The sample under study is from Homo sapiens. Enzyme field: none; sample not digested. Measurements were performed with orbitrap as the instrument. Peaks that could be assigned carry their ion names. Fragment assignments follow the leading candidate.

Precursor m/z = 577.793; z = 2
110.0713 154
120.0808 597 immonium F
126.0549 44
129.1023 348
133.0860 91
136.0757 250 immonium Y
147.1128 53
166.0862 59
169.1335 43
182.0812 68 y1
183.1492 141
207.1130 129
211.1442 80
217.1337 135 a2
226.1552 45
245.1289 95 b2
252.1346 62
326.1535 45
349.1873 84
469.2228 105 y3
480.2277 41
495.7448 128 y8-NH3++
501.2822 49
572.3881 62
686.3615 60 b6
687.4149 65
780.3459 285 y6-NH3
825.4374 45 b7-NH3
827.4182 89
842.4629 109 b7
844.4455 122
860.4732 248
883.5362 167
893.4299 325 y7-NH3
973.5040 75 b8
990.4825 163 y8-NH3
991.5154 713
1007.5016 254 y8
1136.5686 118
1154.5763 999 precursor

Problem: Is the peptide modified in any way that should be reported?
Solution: None to report.

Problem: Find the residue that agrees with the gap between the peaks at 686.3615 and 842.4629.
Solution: With a residue mass of 156.1011, arginine (R) matches the gap of 156.1014.

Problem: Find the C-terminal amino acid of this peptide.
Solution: Tyrosine, written Y.

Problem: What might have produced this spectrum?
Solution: FPLGRDRMY (confidence 0.99)

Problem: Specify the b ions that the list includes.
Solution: b2, b6, b7 and b8.

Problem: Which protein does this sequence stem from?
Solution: Bromodomain adjacent to zinc finger domain protein 1A (BAZ1A, Q9NRL2), residues 803 to 811.